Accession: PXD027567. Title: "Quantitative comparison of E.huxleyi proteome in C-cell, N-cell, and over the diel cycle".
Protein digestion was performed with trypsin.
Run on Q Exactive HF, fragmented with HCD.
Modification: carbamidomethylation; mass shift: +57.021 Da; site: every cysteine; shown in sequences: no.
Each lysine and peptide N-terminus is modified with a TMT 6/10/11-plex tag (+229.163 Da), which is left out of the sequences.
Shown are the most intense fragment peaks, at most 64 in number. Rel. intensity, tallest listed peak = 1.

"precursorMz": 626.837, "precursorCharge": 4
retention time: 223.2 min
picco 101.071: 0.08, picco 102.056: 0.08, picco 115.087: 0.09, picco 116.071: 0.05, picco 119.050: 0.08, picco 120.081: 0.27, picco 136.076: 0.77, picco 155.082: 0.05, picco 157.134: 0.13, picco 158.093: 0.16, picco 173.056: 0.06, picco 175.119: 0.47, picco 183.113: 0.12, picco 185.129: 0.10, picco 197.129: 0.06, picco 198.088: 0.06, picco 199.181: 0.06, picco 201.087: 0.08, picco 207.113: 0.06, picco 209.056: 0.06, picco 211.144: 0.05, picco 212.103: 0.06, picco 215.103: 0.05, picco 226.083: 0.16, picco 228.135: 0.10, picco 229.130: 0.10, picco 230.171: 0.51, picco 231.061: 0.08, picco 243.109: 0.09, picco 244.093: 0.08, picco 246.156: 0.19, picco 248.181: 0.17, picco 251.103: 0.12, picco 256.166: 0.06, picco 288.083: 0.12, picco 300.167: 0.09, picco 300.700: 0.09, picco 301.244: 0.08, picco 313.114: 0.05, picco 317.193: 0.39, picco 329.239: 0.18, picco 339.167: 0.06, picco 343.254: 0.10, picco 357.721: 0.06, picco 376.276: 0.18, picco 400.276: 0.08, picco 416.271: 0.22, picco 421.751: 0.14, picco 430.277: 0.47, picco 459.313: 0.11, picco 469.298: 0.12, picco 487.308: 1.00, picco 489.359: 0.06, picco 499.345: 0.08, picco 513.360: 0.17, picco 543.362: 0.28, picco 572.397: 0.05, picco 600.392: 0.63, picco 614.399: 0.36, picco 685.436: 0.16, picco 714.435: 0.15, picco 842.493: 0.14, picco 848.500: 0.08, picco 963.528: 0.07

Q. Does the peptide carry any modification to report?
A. None.

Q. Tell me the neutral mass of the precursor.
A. The neutral mass is 2503.319 Da, from (m/z − 1.00728) × 4.

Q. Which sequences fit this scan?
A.
1. VSALNQLDDGAEVDYAALLAAR, 0.99

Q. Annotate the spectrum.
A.
101.071 Q immonium
102.056 E immonium
136.076 Y immonium
157.134 int(AL-CO)
158.093 y(1)-NH3
173.056 int(DG)
175.119 y(1)
185.129 int(AL)
201.087 int(AE)
215.103 int(VD)
228.135 int(LN)
229.130 y(2)-NH3
230.171 whole tag
231.061 int(DD)
243.109 int(NQ)
244.093 int(DGA)
246.156 y(2)
256.166 int(AAL)
288.083 int(DDG)
300.167 y(3)-NH3
301.244 a(1)
317.193 y(3)
329.239 b(1)
416.271 b(2)
430.277 y(4)
459.313 a(3)
469.298 b(3)-H2O
487.308 b(3)
543.362 y(5)
572.397 a(4)
600.392 b(4)
614.399 y(6)
685.436 y(7)
714.435 b(5)
842.493 b(6)
848.500 y(8)
963.528 y(9)

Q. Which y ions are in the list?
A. y1, y2, y3, y4, y5, y6, y7, y8 and y9.